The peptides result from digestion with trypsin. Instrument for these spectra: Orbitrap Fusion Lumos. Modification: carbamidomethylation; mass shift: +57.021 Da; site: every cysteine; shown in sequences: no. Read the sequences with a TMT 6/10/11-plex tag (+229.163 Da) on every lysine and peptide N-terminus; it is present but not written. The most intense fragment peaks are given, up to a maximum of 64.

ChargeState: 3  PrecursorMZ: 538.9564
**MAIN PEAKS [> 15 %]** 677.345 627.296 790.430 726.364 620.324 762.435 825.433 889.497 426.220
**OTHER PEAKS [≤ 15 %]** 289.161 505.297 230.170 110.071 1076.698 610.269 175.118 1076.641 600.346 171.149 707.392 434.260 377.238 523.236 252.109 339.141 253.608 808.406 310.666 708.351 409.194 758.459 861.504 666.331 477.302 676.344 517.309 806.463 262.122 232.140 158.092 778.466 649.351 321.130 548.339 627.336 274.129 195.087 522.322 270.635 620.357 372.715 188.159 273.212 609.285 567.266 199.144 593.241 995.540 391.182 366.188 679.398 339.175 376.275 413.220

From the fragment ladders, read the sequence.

The neutral mass is 1613.847 Da for the 3+ precursor at m/z 538.9564.

We read the y series from the C-terminus, starting from water plus a proton (19.018):
y1 175.118: +156.100 = R
y2 232.140: +57.022 = G
y3 289.161: +57.021 = G
y4 426.220: +137.059 = H
y6 627.296: +201.076 = perhaps N + S (order unknown)
y7 726.364: +99.068 = V
y8 825.433: +99.069 = V
y10 995.540: +170.107 = perhaps A + V, or G + L/I (order unknown)
The gap from the last y ion to the whole peptide (MH+) is 619.31, which corresponds to residues not identified by this step

b ladder from the N-terminus, baseline proton = 1.007:
b1 377.238: +376.231 = F with the terminal +229.16
b2 434.260: +57.022 = G
b3 505.297: +71.037 = A
b4 620.324: +115.027 = D
b5 677.345: +57.021 = G
b6 790.430: +113.085 = L/I
b7 889.497: +99.067 = V

From these steps alone: FGADGLVV[201.076]HGGR. Any L could be I.

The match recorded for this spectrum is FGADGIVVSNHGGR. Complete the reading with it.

SN accounts for the 201.076 gap (calc. 201.075).
Total: 1613.848 Da calculated, 1613.847 Da from the precursor.

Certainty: almost certain
Peaks accounted for:
m/z 677.345: b5
m/z 627.296: y6
m/z 790.430: b6
m/z 726.364: y7
m/z 620.324: b4
m/z 762.435: a6
m/z 825.433: y8
m/z 889.497: b7
m/z 426.220: y4
m/z 289.161: y3
m/z 505.297: b3
m/z 230.170: intact tag
m/z 110.071: imm. H
m/z 610.269: y6-NH3
m/z 175.118: y1
m/z 171.149: VV-CO internal
m/z 434.260: b2
m/z 377.238: b1
m/z 523.236: y5-NH3
m/z 252.109: NH internal
m/z 339.141: SNH internal
m/z 808.406: y8-NH3
m/z 708.351: y7-H2O
m/z 409.194: y4-NH3
m/z 861.504: a7
m/z 477.302: a3
m/z 262.122: y5-NH3^2
m/z 232.140: y2
m/z 158.092: y1-NH3
m/z 649.351: a5
m/z 321.130: SNH-H2O internal
m/z 195.087: HG internal
m/z 270.635: y5^2
m/z 609.285: y6-H2O
m/z 199.144: VV internal
m/z 995.540: y10
m/z 413.220: y8^2